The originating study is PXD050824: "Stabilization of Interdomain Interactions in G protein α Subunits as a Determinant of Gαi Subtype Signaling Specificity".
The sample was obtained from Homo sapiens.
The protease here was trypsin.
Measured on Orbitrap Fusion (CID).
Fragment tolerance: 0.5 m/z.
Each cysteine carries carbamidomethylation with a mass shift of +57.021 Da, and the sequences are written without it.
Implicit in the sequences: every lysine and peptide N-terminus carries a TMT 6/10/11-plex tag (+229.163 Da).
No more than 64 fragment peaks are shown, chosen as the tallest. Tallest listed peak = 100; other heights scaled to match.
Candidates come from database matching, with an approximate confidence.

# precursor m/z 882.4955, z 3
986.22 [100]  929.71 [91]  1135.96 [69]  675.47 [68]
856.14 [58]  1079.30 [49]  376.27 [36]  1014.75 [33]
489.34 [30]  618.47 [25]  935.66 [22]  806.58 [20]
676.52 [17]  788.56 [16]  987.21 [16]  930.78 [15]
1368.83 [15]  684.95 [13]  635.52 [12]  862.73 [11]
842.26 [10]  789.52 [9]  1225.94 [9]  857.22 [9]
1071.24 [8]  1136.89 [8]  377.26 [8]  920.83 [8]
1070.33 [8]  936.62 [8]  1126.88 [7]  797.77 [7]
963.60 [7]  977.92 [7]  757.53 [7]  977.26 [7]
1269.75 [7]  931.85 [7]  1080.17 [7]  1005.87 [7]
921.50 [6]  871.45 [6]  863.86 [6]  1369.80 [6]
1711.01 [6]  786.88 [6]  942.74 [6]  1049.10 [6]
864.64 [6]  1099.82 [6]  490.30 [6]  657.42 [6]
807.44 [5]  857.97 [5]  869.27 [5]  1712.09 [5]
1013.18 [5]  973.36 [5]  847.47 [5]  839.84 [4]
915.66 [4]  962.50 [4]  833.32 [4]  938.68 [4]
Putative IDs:
1. IDLWNNGNLVQDVFLGEIK: 0.99
Molecular formula: C116[13C]8H195N27[15N]2O34; Monoisotopic mass: 2644.4630 Da; Explained intensity: 76%; Bonds covered: 11 of 18; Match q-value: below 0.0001; Source protein: Ras GTPase-activating protein 2 (RASA2, Q15283); Location: 255-273; Measured neutral mass: 2644.465 Da; Order not fixed by the main ion series: I1-W4, N6-L9, Q11-D12
Labelled peaks: {"986.22": "b15^2", "929.71": "b14^2", "1135.96": "b18^2", "675.47": "y4", "856.14": "b13^2", "1079.30": "b17^2", "376.27": "y1", "1014.75": "b16^2", "489.34": "y2", "618.47": "y3", "935.66": "y6", "806.58": "b12^2", "676.52": "y4 13C", "788.56": "y5", "1368.83": "b10", "684.95": "b10^2", "635.52": "b9^2", "789.52": "y5 13C", "377.26": "y1 13C", "936.62": "y6 13C", "757.53": "b4", "977.26": "b15-H2O^2", "1269.75": "b9", "871.45": "b5", "1369.80": "b10 13C", "1711.01": "b13", "490.30": "y2 13C", "657.42": "y4-H2O", "1712.09": "b13 13C"}